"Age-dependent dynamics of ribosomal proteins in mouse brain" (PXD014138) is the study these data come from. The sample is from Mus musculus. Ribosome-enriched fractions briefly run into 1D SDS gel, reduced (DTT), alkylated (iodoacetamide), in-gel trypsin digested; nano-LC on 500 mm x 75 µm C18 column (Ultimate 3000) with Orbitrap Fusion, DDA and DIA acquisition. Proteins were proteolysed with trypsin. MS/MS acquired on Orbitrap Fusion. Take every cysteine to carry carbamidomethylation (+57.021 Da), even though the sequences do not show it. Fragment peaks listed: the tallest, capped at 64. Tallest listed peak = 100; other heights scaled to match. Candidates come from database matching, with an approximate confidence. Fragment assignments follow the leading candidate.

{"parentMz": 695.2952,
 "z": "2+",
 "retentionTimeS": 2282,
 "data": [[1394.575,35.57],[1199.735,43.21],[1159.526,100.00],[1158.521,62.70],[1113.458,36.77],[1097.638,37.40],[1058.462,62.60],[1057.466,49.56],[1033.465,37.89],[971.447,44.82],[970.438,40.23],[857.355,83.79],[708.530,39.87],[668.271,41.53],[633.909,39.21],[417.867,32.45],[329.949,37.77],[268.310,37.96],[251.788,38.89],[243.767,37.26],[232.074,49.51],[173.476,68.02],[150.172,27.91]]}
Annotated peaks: 232.074 (b2) | 857.355 (y7) | 970.438 (y8) | 971.447 (y8 isotope) | 1057.466 (y9) | 1058.462 (y9 isotope) | 1158.521 (y10)
Shortlist:
#1 ACTSLYSEEDSK, probability 0.90
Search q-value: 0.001; Protein match: Acetyl-CoA carboxylase 2 (Acacb, E9Q4Z2); Taxon: Mus musculus; Observed mass: 1388.576 Da; Order not fixed by the main ion series: A1-C2, Y6-K12